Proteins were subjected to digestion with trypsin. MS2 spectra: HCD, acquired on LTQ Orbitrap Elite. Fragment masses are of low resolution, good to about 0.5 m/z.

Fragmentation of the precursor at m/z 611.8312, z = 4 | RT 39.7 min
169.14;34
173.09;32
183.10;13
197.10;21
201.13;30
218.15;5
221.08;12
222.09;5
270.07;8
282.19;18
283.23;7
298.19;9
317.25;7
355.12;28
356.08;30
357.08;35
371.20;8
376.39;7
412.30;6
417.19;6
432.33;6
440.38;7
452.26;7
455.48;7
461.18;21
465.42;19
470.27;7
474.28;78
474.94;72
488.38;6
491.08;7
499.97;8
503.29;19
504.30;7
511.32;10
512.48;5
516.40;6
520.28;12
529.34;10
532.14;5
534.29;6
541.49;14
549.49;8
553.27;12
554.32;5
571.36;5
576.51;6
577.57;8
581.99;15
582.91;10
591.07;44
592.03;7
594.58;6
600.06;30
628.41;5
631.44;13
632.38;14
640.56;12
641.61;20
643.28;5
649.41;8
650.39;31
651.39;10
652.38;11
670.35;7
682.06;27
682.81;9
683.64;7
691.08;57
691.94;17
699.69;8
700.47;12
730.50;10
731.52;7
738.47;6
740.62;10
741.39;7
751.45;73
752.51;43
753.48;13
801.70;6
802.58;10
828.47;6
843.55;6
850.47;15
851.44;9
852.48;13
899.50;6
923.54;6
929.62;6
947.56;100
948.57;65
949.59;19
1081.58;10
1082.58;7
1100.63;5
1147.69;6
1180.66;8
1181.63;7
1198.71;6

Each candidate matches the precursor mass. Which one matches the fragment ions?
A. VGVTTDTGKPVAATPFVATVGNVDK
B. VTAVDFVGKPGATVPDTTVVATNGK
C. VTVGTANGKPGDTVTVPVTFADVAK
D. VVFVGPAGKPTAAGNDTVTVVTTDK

C
Count of matched b and y ions: 8 for A, 7 for B, 24 for C and 7 for D.

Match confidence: 99%
Identified fragments: a2 173.09, b2-H2O 183.10, b2 201.13, y2 218.15, b3-H2O 282.19, y3 317.25, b4 357.08, y4 432.33, y9++ 474.28, y5 503.29, y5 13C 504.30, b6-H2O 511.32, b6 529.34, b12++ 549.49, b13-H2O++ 591.07, b13++ 600.06, y6-H2O 632.38, b14-H2O++ 640.56, b7 643.28, b14++ 649.41, y6 650.39, y6 13C 651.39, b16-H2O++ 740.62, y7 751.45, y7 13C 752.51, b9 828.47, y8 850.47, y8 13C 851.44, y9-H2O 929.62, y9 947.56, y9 13C 948.57, y11 1147.69, b13-H2O 1180.66, b13 1198.71